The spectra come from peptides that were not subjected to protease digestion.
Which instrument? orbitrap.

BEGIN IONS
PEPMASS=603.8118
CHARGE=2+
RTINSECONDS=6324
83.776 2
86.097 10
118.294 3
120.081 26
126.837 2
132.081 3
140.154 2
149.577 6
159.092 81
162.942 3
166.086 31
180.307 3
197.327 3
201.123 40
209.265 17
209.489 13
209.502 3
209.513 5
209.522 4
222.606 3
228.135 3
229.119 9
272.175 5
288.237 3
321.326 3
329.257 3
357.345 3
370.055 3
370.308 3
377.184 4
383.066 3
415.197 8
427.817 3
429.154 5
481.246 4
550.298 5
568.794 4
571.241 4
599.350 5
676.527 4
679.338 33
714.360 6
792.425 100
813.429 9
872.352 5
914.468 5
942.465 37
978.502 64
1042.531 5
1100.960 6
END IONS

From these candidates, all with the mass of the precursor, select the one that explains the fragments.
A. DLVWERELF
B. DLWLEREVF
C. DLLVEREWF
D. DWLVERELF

Best fit: B

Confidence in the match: near certain
Labelled peaks:
- 86.097: immonium L/I
- 120.081: immonium F
- 159.092: immonium W
- 166.086: y_1
- 201.123: a_2
- 229.119: b_2
- 415.197: b_3
- 481.246: y_7-NH3^2
- 550.298: y_4
- 679.338: y_5
- 792.425: y_6
- 813.429: b_6
- 914.468: a_7
- 942.465: b_7
- 978.502: y_7